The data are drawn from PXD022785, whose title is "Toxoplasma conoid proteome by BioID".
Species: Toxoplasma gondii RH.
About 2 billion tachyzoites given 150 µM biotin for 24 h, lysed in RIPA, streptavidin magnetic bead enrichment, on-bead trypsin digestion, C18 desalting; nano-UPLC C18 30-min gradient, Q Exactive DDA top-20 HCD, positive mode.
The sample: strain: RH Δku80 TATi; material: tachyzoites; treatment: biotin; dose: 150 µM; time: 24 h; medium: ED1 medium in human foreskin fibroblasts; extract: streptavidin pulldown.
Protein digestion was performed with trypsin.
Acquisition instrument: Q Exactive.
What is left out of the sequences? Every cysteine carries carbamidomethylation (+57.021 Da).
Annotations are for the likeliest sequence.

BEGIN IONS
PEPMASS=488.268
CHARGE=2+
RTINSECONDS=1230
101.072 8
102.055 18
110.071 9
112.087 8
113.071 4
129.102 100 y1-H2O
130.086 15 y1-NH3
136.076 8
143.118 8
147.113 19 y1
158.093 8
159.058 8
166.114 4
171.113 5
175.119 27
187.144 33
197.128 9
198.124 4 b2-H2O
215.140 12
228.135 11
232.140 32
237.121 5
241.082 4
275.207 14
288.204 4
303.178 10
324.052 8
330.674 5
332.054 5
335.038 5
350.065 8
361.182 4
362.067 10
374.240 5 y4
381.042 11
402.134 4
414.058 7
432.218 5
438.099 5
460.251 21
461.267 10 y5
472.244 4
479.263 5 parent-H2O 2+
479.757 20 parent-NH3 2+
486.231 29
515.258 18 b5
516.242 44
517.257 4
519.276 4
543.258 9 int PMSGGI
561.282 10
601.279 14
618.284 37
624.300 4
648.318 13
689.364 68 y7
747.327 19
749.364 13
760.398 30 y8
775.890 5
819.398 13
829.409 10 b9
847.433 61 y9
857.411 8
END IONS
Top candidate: KSAPMSGGIK
Conf.: 99%
Not ruled out: none in contention
Modified residues: none; Formula: C41H74N12O13S; Calculated monoisotopic mass: 974.5219 Da; Order not shown by the fragments: P4-M5, G7-I9
Likely co-fragmented peptide: GGLEGEEQR [z=2] - 175.119 = y1; 228.135 = b3; 303.178 = y2; 432.218 = y3; 618.284 = y5; 747.327 = y6